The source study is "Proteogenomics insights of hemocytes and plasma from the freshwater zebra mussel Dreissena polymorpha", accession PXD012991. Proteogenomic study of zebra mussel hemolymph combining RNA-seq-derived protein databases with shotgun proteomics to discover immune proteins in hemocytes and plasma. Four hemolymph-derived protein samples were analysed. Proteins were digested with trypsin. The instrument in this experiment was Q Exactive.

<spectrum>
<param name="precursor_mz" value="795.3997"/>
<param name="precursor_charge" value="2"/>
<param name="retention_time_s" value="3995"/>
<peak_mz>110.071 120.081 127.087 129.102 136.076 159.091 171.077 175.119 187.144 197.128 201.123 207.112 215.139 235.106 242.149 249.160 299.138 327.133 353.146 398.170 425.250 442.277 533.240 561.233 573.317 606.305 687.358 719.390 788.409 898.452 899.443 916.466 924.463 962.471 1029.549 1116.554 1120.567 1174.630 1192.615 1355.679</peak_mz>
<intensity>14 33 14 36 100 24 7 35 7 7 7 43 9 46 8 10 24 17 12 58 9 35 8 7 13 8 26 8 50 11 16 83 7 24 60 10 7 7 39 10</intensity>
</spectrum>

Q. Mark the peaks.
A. {"y1": 175.12, "y4": 442.28, "y5": 573.32, "y6": 687.36, "y7": 788.41, "y8": 916.47, "y9": 1029.55, "y10": 1192.62, "y11": 1355.68, "b2": 235.11, "b3": 398.17, "b4": 561.23, "y4-NH3": 425.25, "y8-H2O": 898.45, "y8-NH3": 899.44, "a2": 207.11, "a4": 533.24, "internal-PV": 197.13, "internal-IQ": 242.15, "internal-YY-CO": 299.14, "internal-YY": 327.13, "imm(F)": 120.08, "imm(Y)": 136.08}

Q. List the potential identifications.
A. SFYYIQTNMPVAR [90%]

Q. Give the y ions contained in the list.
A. y1, y4, y5, y6, y7, y8, y9, y10 and y11.

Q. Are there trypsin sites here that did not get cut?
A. Missed cleavages: none.